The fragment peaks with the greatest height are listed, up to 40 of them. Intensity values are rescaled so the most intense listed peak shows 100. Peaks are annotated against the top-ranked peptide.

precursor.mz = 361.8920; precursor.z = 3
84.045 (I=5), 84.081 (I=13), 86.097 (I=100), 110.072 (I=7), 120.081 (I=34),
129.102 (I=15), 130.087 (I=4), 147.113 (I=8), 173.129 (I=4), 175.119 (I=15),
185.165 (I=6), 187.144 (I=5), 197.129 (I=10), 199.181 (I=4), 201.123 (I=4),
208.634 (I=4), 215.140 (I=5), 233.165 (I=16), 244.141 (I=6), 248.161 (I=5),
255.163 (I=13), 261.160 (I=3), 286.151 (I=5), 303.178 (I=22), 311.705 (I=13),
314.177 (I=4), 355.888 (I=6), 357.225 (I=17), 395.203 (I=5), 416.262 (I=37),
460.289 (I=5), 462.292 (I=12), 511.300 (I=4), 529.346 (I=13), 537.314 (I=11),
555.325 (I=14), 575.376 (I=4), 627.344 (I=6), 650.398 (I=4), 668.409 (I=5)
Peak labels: [(175.119, "y1 +R"), (303.178, "y2 +Q"), (416.262, "y3 +L"), (208.634, "y3^2+"), (529.346, "y4 +L"), (244.141, "b2 +SR"), (357.225, "b3 +I"), (555.325, "b5 +PT"), (668.409, "b6 +L"), (286.151, "y2-NH3"), (537.314, "b5-H2O"), (650.398, "b6-H2O"), (355.888, "p-H2O^3+"), (187.144, "TL-CO internal"), (197.129, "TL-H2O internal"), (215.140, "TL internal"), (84.045, "imm(Q-NH3)"), (86.097, "imm(L/I)")]
Likeliest peptide: SRIPTLLQR
Confidence: 0.99
Competing matches: none
Mods: none
Molecular formula: C47H86N16O13
Share of listed intensity explained: 60%
Protein's organism: Drosophila melanogaster

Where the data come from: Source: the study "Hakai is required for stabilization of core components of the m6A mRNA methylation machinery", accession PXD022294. The sample comes from Drosophila melanogaster. Experimental condition: strain: S2R+; material: cells; genotype: control knockdown (lacZ dsRNA). The proteins underwent trypsin digestion. The instrument in this experiment was Q Exactive Plus; ions were fragmented by HCD.